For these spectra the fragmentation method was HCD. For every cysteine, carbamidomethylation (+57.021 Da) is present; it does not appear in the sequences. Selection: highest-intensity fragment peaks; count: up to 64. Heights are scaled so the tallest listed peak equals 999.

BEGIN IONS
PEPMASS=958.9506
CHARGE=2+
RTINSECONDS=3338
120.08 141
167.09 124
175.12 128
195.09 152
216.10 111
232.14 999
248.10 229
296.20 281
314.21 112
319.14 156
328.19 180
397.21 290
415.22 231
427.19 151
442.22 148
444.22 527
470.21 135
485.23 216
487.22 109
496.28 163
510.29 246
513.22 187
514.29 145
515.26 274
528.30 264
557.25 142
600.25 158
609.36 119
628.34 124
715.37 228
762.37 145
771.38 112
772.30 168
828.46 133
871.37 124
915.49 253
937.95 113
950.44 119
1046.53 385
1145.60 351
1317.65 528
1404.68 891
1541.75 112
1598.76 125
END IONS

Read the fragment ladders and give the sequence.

The 2+ precursor ion, m/z 958.9506, has neutral mass 1915.887 Da.

y ions, from the C-terminus, starting at water plus a proton (19.018):
y1 175.12: +156.10 = R
y2 232.14: +57.02 = G
y4 444.22: +212.08 = possibly D + P (order not shown)
y5 515.26: +71.04 = A
y6 628.34: +113.08 = L/I
y7 715.37: +87.03 = S
y8 828.46: +113.09 = L/I
y9 915.49: +87.03 = S
y10 1046.53: +131.04 = M
y11 1145.60: +99.07 = V
y13 1317.65: +172.05 = possibly D + G (order not shown)
y14 1404.68: +87.03 = S
y15 1541.75: +137.07 = H
y16 1598.76: +57.01 = G
Remainder from the last y ion to MH+: 318.13 = a gap, not read here

Reading the b ions from the N-terminus, with a proton (1.007) as the start:
b(n) 248.10: +247.09 = a gap, not read here
b(n) 319.14: +71.04 = A
b(n) 513.22: +194.08 = possibly G + H (order not shown)
b(n) 600.25: +87.03 = S
b(n) 772.30: +172.05 = possibly D + G (order not shown)
b(n) 871.37: +99.07 = V

From these steps alone: {247.09}AGHS{172.05}VMSLSLA{212.08}GR. Any L could be I.

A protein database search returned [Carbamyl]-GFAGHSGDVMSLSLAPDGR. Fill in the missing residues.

The gap of 247.09 is [Carbamyl]-GF, calculated 247.096.
The gap of 172.05 is GD, calculated 172.048.
The gap of 212.08 is PD, calculated 212.080.
Calculated mass 1915.885 Da; observed 1915.887 Da.

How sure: 99%
Explained peaks:
y1 +R 175.12
y2 +G 232.14
y4 +PD 444.22
y5 +A 515.26
y6 +L 628.34
y7 +S 715.37
y8 +L 828.46
y9 +S 915.49
y10 +M 1046.53
y11 +V 1145.60
y13 +GD 1317.65
y14 +S 1404.68
y15 +H 1541.75
y15(2+) 771.38
y16 +G 1598.76
b2 +[Carbamyl]-GF 248.10
b3 +A 319.14
b5 +GH 513.22
b6 +S 600.25
b8 +GD 772.30
b9 +V 871.37
y4-17 427.19
y15-18(2+) 762.37
a5 485.23
precursor-17(2+) 950.44
int(GH-28) 167.09
int(GH) 195.09
int(LSL-18) 296.20
int(LSL) 314.21
int(LAPD) 397.21
immonium F 120.08